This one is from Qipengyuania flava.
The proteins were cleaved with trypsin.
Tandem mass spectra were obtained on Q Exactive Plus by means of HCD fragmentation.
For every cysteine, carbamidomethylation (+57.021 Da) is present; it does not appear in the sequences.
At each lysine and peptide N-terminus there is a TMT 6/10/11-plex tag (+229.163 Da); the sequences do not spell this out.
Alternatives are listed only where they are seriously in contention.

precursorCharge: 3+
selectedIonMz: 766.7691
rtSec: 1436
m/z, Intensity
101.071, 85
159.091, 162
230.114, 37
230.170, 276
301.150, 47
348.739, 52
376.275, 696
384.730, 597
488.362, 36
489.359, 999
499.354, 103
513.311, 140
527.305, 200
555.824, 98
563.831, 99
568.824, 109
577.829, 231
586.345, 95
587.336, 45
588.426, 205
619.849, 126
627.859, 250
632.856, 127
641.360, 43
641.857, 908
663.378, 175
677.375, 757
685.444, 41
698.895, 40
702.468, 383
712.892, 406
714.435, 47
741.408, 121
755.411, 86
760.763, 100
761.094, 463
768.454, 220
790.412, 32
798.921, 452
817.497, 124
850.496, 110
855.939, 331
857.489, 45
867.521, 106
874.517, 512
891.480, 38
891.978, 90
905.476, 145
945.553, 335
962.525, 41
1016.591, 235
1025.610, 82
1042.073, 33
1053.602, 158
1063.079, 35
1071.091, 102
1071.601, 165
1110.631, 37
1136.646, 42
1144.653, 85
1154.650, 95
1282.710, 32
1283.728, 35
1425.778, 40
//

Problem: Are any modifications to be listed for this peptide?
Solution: No modifications to list.

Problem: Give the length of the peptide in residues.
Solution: The peptide is 17 residues long.

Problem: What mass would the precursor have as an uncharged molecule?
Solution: That works out to 2297.285 Da: (m/z − 1.00728) × 3.

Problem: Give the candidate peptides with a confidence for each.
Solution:
1) LRPGDVWTQAAGDNVLK (prob. 99%)

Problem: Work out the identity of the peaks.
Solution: 101.071 imm Q, 159.091 imm W, 230.114 int(TQ), 230.170 cleaved tag, 301.150 int(TQA), 376.275 y1, 384.730 b5^2, 489.359 y2, 499.354 b2, 527.305 b7^2, 568.824 b8-H2O^2, 577.829 b8^2, 588.426 y3, 632.856 b9-H2O^2, 641.857 b9^2, 677.375 b10^2, 685.444 y4-NH3, 702.468 y4, 712.892 b11^2, 741.408 b12^2, 760.763 parent-H2O^3, 761.094 parent-NH3^3, 768.454 b5, 790.412 b13-NH3^2, 798.921 b13^2, 817.497 y5, 850.496 b6-NH3, 855.939 b14^2, 857.489 y6-NH3, 867.521 b6, 874.517 y6, 905.476 b15^2, 945.553 y7, 1016.591 y8, 1025.610 a7, 1053.602 b7, 1136.646 b8-H2O, 1144.653 y9, 1154.650 b8, 1282.710 b9

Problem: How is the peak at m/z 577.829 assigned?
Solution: The ion observed at m/z 577.829 is b8^2. It represents the first 8 residues (LRPGDVWT), charge 2+.